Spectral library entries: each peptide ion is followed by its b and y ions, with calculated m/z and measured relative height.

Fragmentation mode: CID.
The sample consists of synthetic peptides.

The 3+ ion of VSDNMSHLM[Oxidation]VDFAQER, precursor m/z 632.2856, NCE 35
#1 187.108,2 <b2>
#2 304.162,1 <y2>
#3 325.666,2 <y5^2>
#4 383.180,1 <y6^2>
#5 416.178,1 <b4>
#6 432.220,8 <y3>
#7 503.257,13 <y4>
#8 506.232,1 <y8^2>
#9 516.218,12 <b9^2>
#10 547.218,2 <b5>
#11 562.774,3 <y9^2>
#12 565.752,7 <b10^2>
#13 623.266,14 <b11^2>
#14 650.326,15 <y5>
#15 674.819,17 <y11^2>
#16 696.800,3 <b12^2>
#17 732.318,2 <b13^2>
#18 740.340,7 <y12^2>
#19 765.353,19 <y6>
#20 796.348,2 <b14^2>
#21 797.361,17 <y13^2>
#22 854.875,100 <y14^2>
#23 860.869,1 <b15^2>
#24 864.421,13 <y7>
#25 884.393,1 <b8>
#26 898.391,81 <y15^2>
#27 1031.428,4 <b9>

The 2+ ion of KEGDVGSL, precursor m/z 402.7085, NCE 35
#1 132.102,23 <y1>
#2 219.134,19 <y2>
#3 258.145,7 <b2>
#4 276.155,16 <y3>
#5 315.166,2 <b3>
#6 337.161,12 <b7^2>
#7 375.224,16 <y4>
#8 430.193,14 <b4>
#9 529.262,33 <b5>
#10 547.272,9 <y6>
#11 586.283,35 <b6>
#12 673.315,100 <b7>

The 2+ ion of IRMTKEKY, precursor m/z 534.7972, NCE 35
#1 182.081,1 <y1>
#2 270.192,1 <b2>
#3 310.176,5 <y2>
#4 380.213,2 <b6^2>
#5 401.233,2 <b3>
#6 439.219,3 <y3>
#7 444.260,100 <b7^2>
#8 478.255,2 <y7^2>
#9 502.281,6 <b4>
#10 630.376,12 <b5>
#11 759.418,18 <b6>
#12 799.402,1 <y6>
#13 887.513,3 <b7>

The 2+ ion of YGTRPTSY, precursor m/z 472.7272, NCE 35
#1 182.081,70 <y1>
#2 221.092,27 <b2>
#3 269.113,50 <y2>
#4 322.140,12 <b3>
#5 338.674,2 <b6^2>
#6 362.685,2 <y6^2>
#7 370.161,5 <y3>
#8 382.190,48 <b7^2>
#9 391.196,6 <y7^2>
#10 467.214,10 <y4>
#11 478.241,44 <b4>
#12 575.294,4 <b5>
#13 623.315,23 <y5>
#14 676.341,45 <b6>
#15 724.362,57 <y6>
#16 763.373,100 <b7>
#17 781.384,49 <y7>

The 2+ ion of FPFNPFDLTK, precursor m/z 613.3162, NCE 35
#1 245.128,25 <b2>
#2 248.160,6 <y2>
#3 361.245,37 <y3>
#4 392.197,7 <b3>
#5 417.721,3 <y7^2>
#6 476.271,9 <y4>
#7 491.256,6 <y8^2>
#8 506.240,25 <b4>
#9 539.782,6 <y9^2>
#10 623.340,3 <y5>
#11 720.393,100 <y6>
#12 750.361,4 <b6>
#13 834.436,51 <y7>
#14 865.388,31 <b7>
#15 978.472,6 <b8>
#16 981.504,72 <y8>
#17 1078.557,13 <y9>
#18 1079.520,10 <b9>

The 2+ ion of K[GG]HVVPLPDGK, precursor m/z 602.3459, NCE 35
#1 204.134,27 <y2>
#2 265.153,2 <y5^2>
#3 319.161,4 <y3>
#4 363.213,4 <y7^2>
#5 380.204,51 <b2>
#6 416.214,60 <y4>
#7 443.269,2 <b7^2>
#8 479.272,40 <b3>
#9 481.277,15 <y9^2>
#10 529.293,8 <b9^2>
#11 578.341,88 <b4>
#12 626.351,100 <y6>
#13 675.394,3 <b5>
#14 725.419,46 <y7>
#15 788.478,68 <b6>
#16 824.488,50 <y8>
#17 885.531,3 <b7>
#18 961.547,8 <y9>
#19 1000.557,48 <b8>
#20 1057.579,8 <b9>

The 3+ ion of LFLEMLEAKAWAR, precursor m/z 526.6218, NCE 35
#1 261.160,11 <b2>
#2 351.706,2 <y6^2>
#3 374.244,2 <b3>
#4 472.769,2 <y8^2>
#5 503.272,2 <y4>
#6 538.289,5 <y9^2>
#7 602.811,16 <y10^2>
#8 659.353,100 <y11^2>
#9 732.887,10 <y12^2>

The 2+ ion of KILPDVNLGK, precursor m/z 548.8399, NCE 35
#1 204.134,3 <y2>
#2 242.186,6 <b2>
#3 317.218,2 <y3>
#4 355.270,22 <b3>
#5 371.708,5 <y7^2>
#6 428.250,5 <y8^2>
#7 431.261,3 <y4>
#8 530.330,21 <y5>
#9 567.350,8 <b5>
#10 645.357,3 <y6>
#11 666.419,2 <b6>
#12 742.409,100 <y7>
#13 780.461,2 <b7>
#14 855.493,66 <y8>
#15 893.545,4 <b8>
#16 950.567,3 <b9>
#17 968.578,36 <y9>